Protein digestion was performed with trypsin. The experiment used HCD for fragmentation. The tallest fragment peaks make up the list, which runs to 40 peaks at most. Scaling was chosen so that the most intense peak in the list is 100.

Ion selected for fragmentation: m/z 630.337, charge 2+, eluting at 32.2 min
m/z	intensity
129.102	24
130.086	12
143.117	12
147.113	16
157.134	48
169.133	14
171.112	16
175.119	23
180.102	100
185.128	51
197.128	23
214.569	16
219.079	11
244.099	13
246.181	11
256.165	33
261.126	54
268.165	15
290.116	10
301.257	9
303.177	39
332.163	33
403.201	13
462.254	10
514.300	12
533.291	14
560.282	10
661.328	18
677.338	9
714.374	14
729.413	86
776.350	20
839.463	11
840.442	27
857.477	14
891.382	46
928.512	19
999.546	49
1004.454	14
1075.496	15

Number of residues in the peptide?
Number of residues: 12.

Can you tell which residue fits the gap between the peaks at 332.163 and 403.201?
The interval measures 71.038 and matches alanine (A), residue mass 71.037.

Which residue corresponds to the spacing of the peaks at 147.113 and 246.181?
The observed gap, 99.068, agrees with the residue mass of valine (V), 99.068.

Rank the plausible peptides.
{"LM(ox)AAQPVASEVK": "99%"}

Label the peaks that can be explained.
129.102 (y1-H2O), 130.086 (y1-NH3), 147.113 (y1), 197.128 (b2-CH4SO), 246.181 (y2), 261.126 (b2), 268.165 (b3-CH4SO), 290.116 (M(ox)AA internal), 332.163 (b3), 403.201 (b4), 462.254 (y4), 533.291 (y5), 729.413 (y7), 839.463 (y8-H2O), 840.442 (y8-NH3), 857.477 (y8), 928.512 (y9), 999.546 (y10)

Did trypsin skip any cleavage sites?
Count: 0.

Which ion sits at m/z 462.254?
m/z 462.254 is due to y4, that is, the last 4 residues (SEVK), charge 1+.

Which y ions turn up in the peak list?
y1, y2, y4, y5, y7, y8, y9 and y10.